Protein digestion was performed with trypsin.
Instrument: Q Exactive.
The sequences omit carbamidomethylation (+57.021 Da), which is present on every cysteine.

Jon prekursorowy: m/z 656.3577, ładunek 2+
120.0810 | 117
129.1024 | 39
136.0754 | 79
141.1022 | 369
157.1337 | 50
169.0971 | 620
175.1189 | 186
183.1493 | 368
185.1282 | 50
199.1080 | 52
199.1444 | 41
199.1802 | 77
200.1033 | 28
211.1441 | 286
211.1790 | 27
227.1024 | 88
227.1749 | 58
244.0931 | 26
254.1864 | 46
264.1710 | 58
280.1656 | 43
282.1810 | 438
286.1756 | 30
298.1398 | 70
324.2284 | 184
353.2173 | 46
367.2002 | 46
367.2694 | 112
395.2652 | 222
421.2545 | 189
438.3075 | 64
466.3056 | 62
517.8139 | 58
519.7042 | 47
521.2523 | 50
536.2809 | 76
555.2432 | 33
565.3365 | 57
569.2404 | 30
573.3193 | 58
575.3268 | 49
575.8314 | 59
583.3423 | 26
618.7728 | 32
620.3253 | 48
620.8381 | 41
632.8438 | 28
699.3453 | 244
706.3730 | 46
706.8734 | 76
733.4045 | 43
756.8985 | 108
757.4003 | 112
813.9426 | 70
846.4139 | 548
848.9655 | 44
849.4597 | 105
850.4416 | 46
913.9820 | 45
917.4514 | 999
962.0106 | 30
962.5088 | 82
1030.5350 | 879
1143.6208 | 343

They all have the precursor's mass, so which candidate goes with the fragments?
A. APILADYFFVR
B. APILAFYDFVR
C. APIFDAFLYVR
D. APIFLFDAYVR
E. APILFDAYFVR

APILAFYDFVR, option B. Tally of matched b and y ions: 11 for A, 13 for B, 6 for C, 6 for D and 9 for E.

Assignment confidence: 99%
Labelled peaks: 175.1189 -> y1 | 421.2545 -> y3 | 536.2809 -> y4 | 699.3453 -> y5 | 846.4139 -> y6 | 917.4514 -> y7 | 1030.5350 -> y8 | 1143.6208 -> y9 | 620.8381 -> y10^2 | 169.0971 -> b2 | 282.1810 -> b3 | 395.2652 -> b4 | 466.3056 -> b5 | 264.1710 -> b3-18 | 141.1022 -> a2 | 254.1864 -> a3 | 367.2694 -> a4 | 438.3075 -> a5 | 157.1337 -> internal-LA-28 | 183.1493 -> internal-PI-28 | 185.1282 -> internal-LA | 199.1802 -> internal-IL-28 | 211.1441 -> internal-PI | 227.1749 -> internal-IL | 324.2284 -> internal-PIL | 120.0810 -> imm. F | 136.0754 -> imm. Y